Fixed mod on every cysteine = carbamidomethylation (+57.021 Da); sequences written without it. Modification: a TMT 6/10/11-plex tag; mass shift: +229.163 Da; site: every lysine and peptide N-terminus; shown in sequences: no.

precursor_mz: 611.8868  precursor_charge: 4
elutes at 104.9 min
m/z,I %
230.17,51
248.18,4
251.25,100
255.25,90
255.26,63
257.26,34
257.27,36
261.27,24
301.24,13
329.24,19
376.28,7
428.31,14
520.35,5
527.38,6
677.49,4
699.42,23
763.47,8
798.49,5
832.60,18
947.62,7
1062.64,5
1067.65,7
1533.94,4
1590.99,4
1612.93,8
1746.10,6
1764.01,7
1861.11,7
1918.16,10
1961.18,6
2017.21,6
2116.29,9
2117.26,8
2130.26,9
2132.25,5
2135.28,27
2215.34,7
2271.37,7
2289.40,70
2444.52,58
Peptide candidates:
- VVVGDVLNKDDVKK (0.99)
Modified residues: only the fixed ones | Molecular formula: C99[13C]16H198N22[15N]4O30 | Mass error: -0.2 ppm | Intensity explained: 34% | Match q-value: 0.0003 | Source protein: Biliverdin reductase B (A0A3Q2E5V0) | Protein positions: 51-64 | Species: Cyprinodon variegatus | Stretches of unproven order: N8-K9, V12-K13
Interpreted peaks:
- 230.17: cleaved tag
- 301.24: a1
- 329.24: b1
- 376.28: y1
- 428.31: b2
- 527.38: b3
- 699.42: b5
- 798.49: b6
- 832.60: y3
- 947.62: y4
- 1062.64: y5
- 1533.94: y7
- 1612.93: b11
- 1746.10: y9
- 1861.11: y10
- 1918.16: y11
- 2017.21: y12
- 2116.29: y13
- 2444.52: precursor

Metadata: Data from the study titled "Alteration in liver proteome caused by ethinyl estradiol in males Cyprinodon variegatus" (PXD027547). The analysed material came from Cyprinodon variegatus. Liver proteins extracted in urea/thiourea/CHAPS by sonication, acetone precipitated, trypsin digested, TMT10-plex labelled, pooled, high-pH reversed-phase fractionated into 8 fractions; nanoLC (EASY-nLC) ESI-MS/MS on LTQ Orbitrap Elite. Recorded for this sample: run type: fraction series; material: liver; sex: male; TMT mix: 5 ethinyl estradiol 100 ng/L pools and 5 solvent control (DMSO) pools; time: 7 days exposure. Digestion protease: trypsin. Measured on LTQ Orbitrap Elite.